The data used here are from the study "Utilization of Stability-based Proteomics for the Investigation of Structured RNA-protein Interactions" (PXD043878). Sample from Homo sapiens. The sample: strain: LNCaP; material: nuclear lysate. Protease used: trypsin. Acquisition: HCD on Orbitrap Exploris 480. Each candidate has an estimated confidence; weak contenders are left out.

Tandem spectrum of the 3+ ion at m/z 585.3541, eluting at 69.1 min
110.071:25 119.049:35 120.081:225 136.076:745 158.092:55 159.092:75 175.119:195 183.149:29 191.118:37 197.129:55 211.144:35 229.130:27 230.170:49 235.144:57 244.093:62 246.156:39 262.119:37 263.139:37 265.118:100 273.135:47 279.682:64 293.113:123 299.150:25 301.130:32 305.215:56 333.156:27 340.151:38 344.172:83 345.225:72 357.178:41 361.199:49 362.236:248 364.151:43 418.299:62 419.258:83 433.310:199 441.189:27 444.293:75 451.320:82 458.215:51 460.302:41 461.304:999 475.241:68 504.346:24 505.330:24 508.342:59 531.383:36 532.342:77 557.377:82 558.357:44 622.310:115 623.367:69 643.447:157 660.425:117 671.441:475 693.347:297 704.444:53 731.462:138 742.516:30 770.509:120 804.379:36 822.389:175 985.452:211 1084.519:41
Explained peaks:
  451.320 y_1
  508.342 y_2
  623.367 y_3
  418.299 b_1
  531.383 b_2
  660.425 b_3
  731.462 b_4
  433.310 y_1-H2O
  305.215 intact tag
Plausible peptides:
1) [TMTpro]-LLEAISSLDGK[TMTpro]: probable, 90%
PTMs: a TMTpro tag on the N-terminus and a TMTpro tag on K11 | Chemical formula: C66[13C]14H138N14[15N]4O24 | Calculated mass: 1753.0482 Da | Error: -4.4 ppm | Share of listed intensity explained: 12% | Bonds covered: 7 of 10 | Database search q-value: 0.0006 | Protein match: U3 small nucleolar RNA-associated protein 14 homolog A (UTP14A, Q9BVJ6) | Protein's organism: Homo sapiens | Precursor neutral mass: 1753.040 Da | Stretches of unproven order: I5-L8